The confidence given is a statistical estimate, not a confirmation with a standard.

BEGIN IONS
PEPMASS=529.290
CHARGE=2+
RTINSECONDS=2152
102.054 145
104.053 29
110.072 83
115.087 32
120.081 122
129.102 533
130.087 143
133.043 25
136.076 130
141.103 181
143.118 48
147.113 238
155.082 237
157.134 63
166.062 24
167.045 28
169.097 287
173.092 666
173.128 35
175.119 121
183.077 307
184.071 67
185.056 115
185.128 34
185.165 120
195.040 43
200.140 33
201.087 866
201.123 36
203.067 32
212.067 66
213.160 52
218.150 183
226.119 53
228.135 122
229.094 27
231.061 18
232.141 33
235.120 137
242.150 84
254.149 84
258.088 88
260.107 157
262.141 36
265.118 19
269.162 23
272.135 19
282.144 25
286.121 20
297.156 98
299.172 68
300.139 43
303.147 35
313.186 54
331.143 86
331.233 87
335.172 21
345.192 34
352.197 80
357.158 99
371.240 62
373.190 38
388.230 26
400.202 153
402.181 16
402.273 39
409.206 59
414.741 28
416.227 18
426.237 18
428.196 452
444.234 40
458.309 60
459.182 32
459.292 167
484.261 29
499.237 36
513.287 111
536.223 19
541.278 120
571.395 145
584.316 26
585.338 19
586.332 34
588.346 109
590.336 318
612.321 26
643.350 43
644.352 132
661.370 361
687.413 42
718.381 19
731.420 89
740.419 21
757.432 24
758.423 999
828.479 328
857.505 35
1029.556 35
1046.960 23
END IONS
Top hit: EAVPAMGAIAK
Assignment confidence: 0.99
Molecular formula: C46H80N12O14S
Cleavages seen: 9 of 10
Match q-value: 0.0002
Neutral mass: 1056.565 Da
Order not shown by the fragments: E1-A2
Peak annotations: 758.423 is y8+, 201.087 is b2+, 173.092 is a2+, 129.102 is y1-H2O+, 428.196 is PAMGA internal, 661.370 is y7+, 590.336 is y6+, 183.077 is b2-H2O+, 169.097 is PA internal, 147.113 is y1+, 218.150 is y2+, 141.103 is PA-CO internal, 459.292 is y5+, 260.107 is AMG internal, 102.054 is a1+, 130.087 is y1-NH3+, 541.278 is PAMGAI internal, 357.158 is PAMG internal, 331.233 is y3+, 331.143 is AMGA internal, 242.150 is GAI internal, 157.134 is AI-CO internal, 313.186 is GAIA internal, 300.139 is PAM internal, 402.273 is y4+, 373.190 is MGAI internal, 201.123 is y2-NH3+, 185.128 is AI internal, 200.140 is y2-H2O+, 104.053 is immonium M, 282.144 is b3-H2O+

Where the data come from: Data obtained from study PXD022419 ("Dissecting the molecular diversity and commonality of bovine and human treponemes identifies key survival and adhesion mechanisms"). Experimental condition: organism: Treponema pedis; material: cell pellet. Protein cleavage by trypsin. Data were collected on Q Exactive.